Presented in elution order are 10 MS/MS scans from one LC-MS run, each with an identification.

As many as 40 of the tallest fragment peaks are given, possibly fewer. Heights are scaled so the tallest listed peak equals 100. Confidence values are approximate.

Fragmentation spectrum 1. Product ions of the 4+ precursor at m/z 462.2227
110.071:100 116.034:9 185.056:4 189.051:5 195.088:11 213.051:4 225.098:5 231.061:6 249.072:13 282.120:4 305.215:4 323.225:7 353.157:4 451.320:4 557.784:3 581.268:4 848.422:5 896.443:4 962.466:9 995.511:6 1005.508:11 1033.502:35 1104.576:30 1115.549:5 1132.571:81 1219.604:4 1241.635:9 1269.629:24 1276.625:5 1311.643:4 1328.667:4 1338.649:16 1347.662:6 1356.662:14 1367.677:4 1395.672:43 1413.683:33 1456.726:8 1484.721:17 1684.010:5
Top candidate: (+304.21)-HGGYENAVHSGALDD (0.99)
Mass error: +0.2 ppm | From protein: T-complex protein 1 subunit alpha (Tcp1, P28480)
Peak labels:
- H immonium, 110.071
- y1-H2O, 116.034
- int. HS, 225.098
- y2-H2O, 231.061
- y2, 249.072
- int. HSG, 282.120
- tag ion, 305.215
- int. HSGA, 353.157
- b8-H2O^2, 557.784
- b5, 848.422
- b6, 962.466
- a7, 1005.508
- b7, 1033.502
- a8, 1104.576
- b8-NH3, 1115.549
- b8, 1132.571
- a9, 1241.635
- b9, 1269.629
- a10, 1328.667
- b10-H2O, 1338.649
- b10, 1356.662
- b11-H2O, 1395.672
- b11, 1413.683
- a12, 1456.726
- b12, 1484.721

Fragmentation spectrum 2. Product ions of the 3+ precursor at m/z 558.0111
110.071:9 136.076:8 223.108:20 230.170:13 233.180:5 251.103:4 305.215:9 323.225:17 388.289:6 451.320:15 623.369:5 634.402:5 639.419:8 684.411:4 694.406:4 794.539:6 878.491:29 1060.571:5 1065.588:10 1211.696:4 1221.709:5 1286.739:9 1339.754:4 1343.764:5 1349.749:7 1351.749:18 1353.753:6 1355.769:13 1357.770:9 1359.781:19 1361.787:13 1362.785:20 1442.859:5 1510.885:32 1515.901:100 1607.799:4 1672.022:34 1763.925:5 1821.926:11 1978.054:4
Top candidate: (+304.21)-GK(+304.21)PSAGDK(+304.21) (0.90)
Mass error: -1.3 ppm | From protein: Raftlin lipid raft linker 1 (Rftn1, A0ABK0M184)
Peak labels:
- tag ion, 305.215
- y1, 451.320
- y3, 623.369
- y4, 694.406
- b2, 794.539
- y6, 878.491
- b7, 1221.709
- precursor, 1672.022

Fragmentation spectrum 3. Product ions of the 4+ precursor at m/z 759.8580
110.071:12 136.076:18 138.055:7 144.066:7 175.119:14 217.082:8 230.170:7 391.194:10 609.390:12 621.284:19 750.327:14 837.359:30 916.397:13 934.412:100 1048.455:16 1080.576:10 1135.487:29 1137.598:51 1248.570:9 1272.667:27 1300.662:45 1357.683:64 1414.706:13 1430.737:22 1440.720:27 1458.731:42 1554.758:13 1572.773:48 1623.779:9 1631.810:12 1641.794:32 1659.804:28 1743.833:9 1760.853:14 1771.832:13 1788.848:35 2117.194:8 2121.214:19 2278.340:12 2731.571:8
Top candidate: (+304.21)-RGPNYTSGYGTNSELSNPSETESER (0.99)
Mass error: -0.0 ppm | From protein: RNA-binding protein FXR1 (Fxr1, Q5XI81)
Peak labels:
- Y immonium, 136.076
- y1, 175.119
- int. SE, 217.082
- y3, 391.194
- y5, 621.284
- y6, 750.327
- y7, 837.359
- y8-H2O, 916.397
- y8, 934.412
- y9, 1048.455
- b7, 1080.576
- y10, 1135.487
- b8, 1137.598
- y11, 1248.570
- a9, 1272.667
- b9, 1300.662
- b10, 1357.683
- a11, 1430.737
- b11-H2O, 1440.720
- b11, 1458.731
- b12-H2O, 1554.758
- b12, 1572.773
- a13, 1631.810
- b13-H2O, 1641.794
- b13, 1659.804
- a14, 1760.853
- b14-NH3, 1771.832
- b14, 1788.848

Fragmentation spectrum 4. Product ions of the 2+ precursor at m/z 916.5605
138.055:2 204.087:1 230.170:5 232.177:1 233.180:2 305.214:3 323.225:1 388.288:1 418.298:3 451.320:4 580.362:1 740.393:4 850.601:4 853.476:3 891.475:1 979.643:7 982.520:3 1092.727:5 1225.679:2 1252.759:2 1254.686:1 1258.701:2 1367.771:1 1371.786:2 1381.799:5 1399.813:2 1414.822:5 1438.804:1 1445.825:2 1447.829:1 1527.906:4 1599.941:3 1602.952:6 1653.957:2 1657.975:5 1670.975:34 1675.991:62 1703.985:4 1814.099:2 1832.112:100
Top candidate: (+304.21)-LK(+304.21)EIC(+57.02)EK(+304.21) (0.99)
Mass error: +0.3 ppm | From protein: 1-phosphatidylinositol 4,5-bisphosphate phosphodiesterase beta-1 (Plcb1, P10687)
Peak labels:
- tag ion, 305.214
- b1, 418.298
- y1, 451.320
- y2, 580.362
- y3, 740.393
- b2, 850.601
- y4, 853.476
- b3, 979.643
- y5, 982.520
- b4, 1092.727
- b5, 1252.759
- b6, 1381.799
- y6, 1414.822
- precursor, 1832.112

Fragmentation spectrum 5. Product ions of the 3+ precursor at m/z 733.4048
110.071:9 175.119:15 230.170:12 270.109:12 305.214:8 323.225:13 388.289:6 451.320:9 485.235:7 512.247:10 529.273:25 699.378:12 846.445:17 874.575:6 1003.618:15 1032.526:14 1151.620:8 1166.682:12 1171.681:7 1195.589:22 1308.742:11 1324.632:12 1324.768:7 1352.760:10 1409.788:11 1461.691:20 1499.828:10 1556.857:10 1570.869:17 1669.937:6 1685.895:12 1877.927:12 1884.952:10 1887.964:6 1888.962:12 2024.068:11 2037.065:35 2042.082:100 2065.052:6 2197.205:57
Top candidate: (+304.21)-K(+304.21)HEYWFAVPQER (0.99)
Mass error: -0.2 ppm | From protein: Oxidation resistance protein 1 (Oxr1, Q4V8B0)
Peak labels:
- H immonium, 110.071
- y1, 175.119
- tag ion, 305.214
- y4-NH3, 512.247
- y4, 529.273
- y6, 699.378
- y7, 846.445
- b2, 874.575
- b3, 1003.618
- y8, 1032.526
- b4, 1166.682
- y9, 1195.589
- y10, 1324.632
- a5, 1324.768
- b5, 1352.760
- y11, 1461.691
- b6, 1499.828
- b7, 1570.869
- b8, 1669.937

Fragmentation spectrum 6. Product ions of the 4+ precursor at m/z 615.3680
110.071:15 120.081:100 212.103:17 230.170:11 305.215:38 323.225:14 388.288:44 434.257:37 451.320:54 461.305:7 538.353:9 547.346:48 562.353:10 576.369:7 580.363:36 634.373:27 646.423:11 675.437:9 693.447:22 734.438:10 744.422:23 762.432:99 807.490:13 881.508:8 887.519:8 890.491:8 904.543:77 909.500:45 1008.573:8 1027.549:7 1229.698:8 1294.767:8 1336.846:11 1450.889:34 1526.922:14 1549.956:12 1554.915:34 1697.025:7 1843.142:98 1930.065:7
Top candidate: (+304.21)-EISQFVNK(+304.21)PNLEK(+304.21) (0.99)
Mass error: +0.6 ppm | From protein: Golgin B1 (Golgb1, G3V6A8)
Peak labels:
- F immonium, 120.081
- int. PN, 212.103
- tag ion, 305.215
- b1, 434.257
- y1, 451.320
- b2, 547.346
- y2-H2O, 562.353
- y2, 580.363
- b3, 634.373
- int. VNK(+304.21), 646.423
- y3-H2O, 675.437
- y3, 693.447
- a4, 734.438
- b4-H2O, 744.422
- b4, 762.432
- y4, 807.490
- a5, 881.508
- y5-NH3, 887.519
- y5, 904.543
- b5, 909.500
- b6, 1008.573
- y6, 1336.846
- y7, 1450.889
- a8, 1526.922
- y8, 1549.956
- b8, 1554.915
- y9, 1697.025

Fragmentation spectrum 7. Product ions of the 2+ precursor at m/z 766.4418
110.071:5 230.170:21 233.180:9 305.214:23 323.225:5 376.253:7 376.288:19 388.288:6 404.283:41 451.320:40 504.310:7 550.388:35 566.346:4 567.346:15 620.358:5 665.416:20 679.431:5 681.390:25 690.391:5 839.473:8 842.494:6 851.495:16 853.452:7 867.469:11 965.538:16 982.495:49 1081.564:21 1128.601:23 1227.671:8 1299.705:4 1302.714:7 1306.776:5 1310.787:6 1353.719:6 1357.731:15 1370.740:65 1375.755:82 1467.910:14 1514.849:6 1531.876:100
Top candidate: (+304.21)-AQWYLDK(+304.21) (0.90)
Mass error: -0.1 ppm | From protein: Exonuclease 3'-5' domain-containing protein 2 (Exd2, B2GUW4)
Peak labels:
- tag ion, 305.214
- b1, 376.253
- y1, 451.320
- b2, 504.310
- y2, 566.346
- y3, 679.431
- b3, 690.391
- y4, 842.494
- b4, 853.452
- b6, 1081.564
- precursor, 1531.876

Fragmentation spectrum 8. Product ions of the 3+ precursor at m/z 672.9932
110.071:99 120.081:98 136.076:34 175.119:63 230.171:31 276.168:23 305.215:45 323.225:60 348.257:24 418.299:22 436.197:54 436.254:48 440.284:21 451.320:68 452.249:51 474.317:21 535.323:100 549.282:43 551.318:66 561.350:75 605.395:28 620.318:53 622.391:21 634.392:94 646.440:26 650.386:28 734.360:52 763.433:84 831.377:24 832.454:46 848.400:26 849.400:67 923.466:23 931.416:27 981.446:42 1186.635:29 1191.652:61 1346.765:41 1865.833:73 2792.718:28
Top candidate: (+304.21)-MVVEC(+57.02)VM(+15.99)NNAIC(+57.02)TR (0.99)
Mass error: -0.4 ppm | From protein: Fatty acid-binding protein 5 (Fabp5, P55053)
Peak labels:
- y1, 175.119
- y2, 276.168
- tag ion, 305.215
- y3, 436.197
- b1, 436.254
- b2, 535.323
- y4, 549.282
- y5, 620.318
- b3, 634.392
- y6, 734.360
- b4, 763.433
- y7-NH3, 831.377
- y7, 848.400
- b5, 923.466

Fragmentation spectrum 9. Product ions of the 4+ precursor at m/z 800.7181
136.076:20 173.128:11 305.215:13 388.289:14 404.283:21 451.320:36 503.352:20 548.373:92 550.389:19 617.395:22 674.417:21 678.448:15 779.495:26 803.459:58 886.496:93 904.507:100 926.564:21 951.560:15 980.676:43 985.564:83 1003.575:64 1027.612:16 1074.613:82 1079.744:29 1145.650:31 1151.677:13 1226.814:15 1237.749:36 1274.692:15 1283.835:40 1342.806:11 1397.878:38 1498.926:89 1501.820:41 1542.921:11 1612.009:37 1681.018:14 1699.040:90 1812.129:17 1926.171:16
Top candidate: (+304.21)-VVNGETVAAENLSITNGFVK(+304.21)PK(+304.21) (0.99)
Mass error: -0.0 ppm
Peak labels:
- tag ion, 305.215
- b1, 404.283
- y1, 451.320
- b2, 503.352
- y2, 548.373
- b3, 617.395
- b4, 674.417
- b5, 803.459
- b6-H2O, 886.496
- b6, 904.507
- y3, 980.676
- b7-H2O, 985.564
- b7, 1003.575
- b8, 1074.613
- y4, 1079.744
- b9, 1145.650
- y5, 1226.814
- b10, 1274.692
- y6, 1283.835
- y7, 1397.878
- y8, 1498.926
- b12, 1501.820
- y9, 1612.009
- y10-H2O, 1681.018
- y10, 1699.040
- y11, 1812.129
- y12, 1926.171

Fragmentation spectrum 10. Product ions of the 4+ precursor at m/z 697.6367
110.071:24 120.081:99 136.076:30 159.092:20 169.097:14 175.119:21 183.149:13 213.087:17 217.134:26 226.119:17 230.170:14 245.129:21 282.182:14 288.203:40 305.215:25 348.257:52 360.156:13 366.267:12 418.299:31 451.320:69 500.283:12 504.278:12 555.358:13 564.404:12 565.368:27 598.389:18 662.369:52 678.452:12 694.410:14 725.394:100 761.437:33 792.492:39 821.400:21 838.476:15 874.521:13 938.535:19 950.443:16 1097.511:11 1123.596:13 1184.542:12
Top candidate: (+304.21)-IEDVLPFFPDFVTIDHFK(+304.21) (0.90)
Mass error: -0.1 ppm | From protein: Vacuolar protein sorting-associated protein 18 homolog (Vps18, F7F0E9)
Peak labels:
- H immonium, 110.071
- F immonium, 120.081
- tag ion, 305.215
- int. FPD, 360.156
- b1, 418.299
- y1, 451.320
- y2, 598.389
- b3, 662.369
- b4, 761.437
- b5, 874.521

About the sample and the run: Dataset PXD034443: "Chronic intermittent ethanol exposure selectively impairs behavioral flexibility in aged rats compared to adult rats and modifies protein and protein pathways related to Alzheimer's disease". In terms of species, the sample is from Rattus norvegicus. The sample: material: hippocampus; time: young adult (8 weeks old at start); tmt mix: ethanol gavage and water gavage rats; fraction: 11. The enzyme used for digestion was trypsin. The mass spectrometer was Q Exactive HF.